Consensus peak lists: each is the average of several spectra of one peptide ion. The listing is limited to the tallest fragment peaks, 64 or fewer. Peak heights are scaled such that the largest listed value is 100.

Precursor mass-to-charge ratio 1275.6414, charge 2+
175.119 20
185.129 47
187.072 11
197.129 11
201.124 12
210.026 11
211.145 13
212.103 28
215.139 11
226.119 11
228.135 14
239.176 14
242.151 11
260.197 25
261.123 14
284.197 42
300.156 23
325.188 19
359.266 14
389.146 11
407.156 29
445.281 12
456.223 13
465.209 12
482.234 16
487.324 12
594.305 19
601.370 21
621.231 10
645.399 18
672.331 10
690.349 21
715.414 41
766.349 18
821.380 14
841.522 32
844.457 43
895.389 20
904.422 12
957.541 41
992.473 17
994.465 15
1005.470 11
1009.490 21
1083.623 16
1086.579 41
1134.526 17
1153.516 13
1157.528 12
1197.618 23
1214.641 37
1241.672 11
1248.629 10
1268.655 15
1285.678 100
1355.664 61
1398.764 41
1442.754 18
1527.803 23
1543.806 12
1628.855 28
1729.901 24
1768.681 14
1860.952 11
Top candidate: IAVFGSDMTTEIAQELENNQVLK
Probability correct: 99%
Modified residues: none | Intensity explained: 56% | Backbone bonds with an ion: 17 of 22 | Protein match: ABC transporter periplasmic-binding protein YphF (yphF, P77269) | Location: 248-270 | Taxon: Escherichia coli | Order taken from the database: I1-A2, F4-D7, L22-K23
Annotated peaks:
185.13,b2
228.14,internal QV
260.20,y2
284.20,b3
359.27,y3
407.16,internal FGSD
456.22,internal NNQV
487.32,y4
601.37,y5
672.33,b7-H2O
690.35,b7
715.41,y6
821.38,b8
844.46,y7
904.42,b9-H2O
957.54,y8
1005.47,b10-H2O
1086.58,y9
1134.53,b11-H2O
1197.62,y10-NH3
1214.64,y10
1268.66,y11-NH3
1285.68,y11
1398.76,y12
1527.80,y13
1628.86,y14
1729.90,y15
1860.95,y16

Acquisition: Sample organism: Escherichia coli. Fragmented using HCD.